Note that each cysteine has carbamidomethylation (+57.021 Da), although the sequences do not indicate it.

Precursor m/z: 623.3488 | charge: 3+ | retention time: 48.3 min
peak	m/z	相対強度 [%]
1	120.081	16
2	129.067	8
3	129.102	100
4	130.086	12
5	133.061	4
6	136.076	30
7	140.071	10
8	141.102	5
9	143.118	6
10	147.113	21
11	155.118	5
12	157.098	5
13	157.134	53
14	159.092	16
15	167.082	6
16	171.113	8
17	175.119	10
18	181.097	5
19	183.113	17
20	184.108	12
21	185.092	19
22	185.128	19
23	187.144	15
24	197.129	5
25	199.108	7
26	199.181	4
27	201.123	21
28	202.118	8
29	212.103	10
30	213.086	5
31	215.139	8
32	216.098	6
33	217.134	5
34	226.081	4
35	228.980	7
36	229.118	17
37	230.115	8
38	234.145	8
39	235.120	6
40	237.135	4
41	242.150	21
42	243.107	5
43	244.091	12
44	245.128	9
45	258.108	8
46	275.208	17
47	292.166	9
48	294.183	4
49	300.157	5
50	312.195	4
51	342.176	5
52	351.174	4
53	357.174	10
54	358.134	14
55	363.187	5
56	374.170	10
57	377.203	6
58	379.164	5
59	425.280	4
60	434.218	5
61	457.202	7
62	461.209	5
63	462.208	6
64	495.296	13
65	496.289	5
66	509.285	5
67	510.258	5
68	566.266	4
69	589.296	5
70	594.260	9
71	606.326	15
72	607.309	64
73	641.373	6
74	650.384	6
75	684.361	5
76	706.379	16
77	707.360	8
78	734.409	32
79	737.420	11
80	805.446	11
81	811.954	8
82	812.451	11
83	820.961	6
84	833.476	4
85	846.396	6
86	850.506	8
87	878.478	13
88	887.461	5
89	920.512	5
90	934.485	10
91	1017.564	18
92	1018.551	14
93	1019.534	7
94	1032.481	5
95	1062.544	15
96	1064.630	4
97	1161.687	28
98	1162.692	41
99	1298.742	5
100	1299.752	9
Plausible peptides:
* LDQNVHPTIIIEGYKK, probability 99%
Chemical formula: C85H138N22O25; Theoretical neutral mass: 1867.0203 Da; Share of listed intensity explained: 40%; Bond coverage: 10 of 15; Precursor neutral mass: 1867.025 Da; Peptide ends: one end was not made by the enzyme
Annotated peaks: y1 147.113; y2 275.208; y4 495.296; y6 737.420; y7 850.506; y9 1064.630; y10 1161.687; y11 1298.742; b2 229.118; b3 357.174; b6 707.360; b9 1018.551; y1-H2O 129.102; y1-NH3 130.086; y5-H2O 606.326; y5-NH3 607.309; y7-NH3 833.476; y11-NH3++ 641.373; y14-NH3++ 811.954; a2 201.123; PTI-H2O internal 294.183; IEG internal 300.157; PTI internal 312.195; QNV internal 342.176; DQN internal 358.134; DQNV internal 457.202; Y immonium 136.076; y14-NH3++ isotope 812.451

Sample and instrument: Sample conditions: organism: Metallosphaera javensis; material: whole cells; treatment: none (host monoculture). Digestion enzyme: trypsin. Tandem mass spectra were obtained on Orbitrap Exploris 480 by means of HCD fragmentation.